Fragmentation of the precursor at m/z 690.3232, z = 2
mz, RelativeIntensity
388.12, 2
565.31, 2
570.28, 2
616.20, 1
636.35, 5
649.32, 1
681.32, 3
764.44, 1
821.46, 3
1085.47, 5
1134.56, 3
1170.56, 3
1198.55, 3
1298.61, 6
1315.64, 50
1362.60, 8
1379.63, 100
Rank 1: (-17.03)-QEM(+15.99)GNGKANRLY 90%
Formula: C57H90N18O20S; Calculated mass: 1378.6299 Da; Precursor mass error: +1.4 ppm; Intensity explained: 65%; Bond coverage: 8 of 11; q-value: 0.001; Source protein: Stromal membrane-associated protein 2 (SMAP2, Q8WU79); Protein positions: 82-93; Measured neutral mass: 1378.632 Da
Identified fragments: 565.31 is y4, 636.35 is y5, 764.44 is y6, 821.46 is y7, 570.28 is y10^2, 388.12 is b3, 616.20 is b6, 1085.47 is b10, 1198.55 is b11, 1134.56 is b11-CH4SO, 1170.56 is a11, 1379.63 is parent

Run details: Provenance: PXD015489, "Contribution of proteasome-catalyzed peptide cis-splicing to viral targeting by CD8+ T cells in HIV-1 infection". Sample: Homo sapiens. The sample: strain: C8166; material: T cell line cells; treatment: HIV-1 IIIB infection; extract: HLA class I-bound peptides (W6/32 immunoprecipitation). The analysis was done without digesting the sample with a protease. Instrument of acquisition: Orbitrap Fusion Lumos.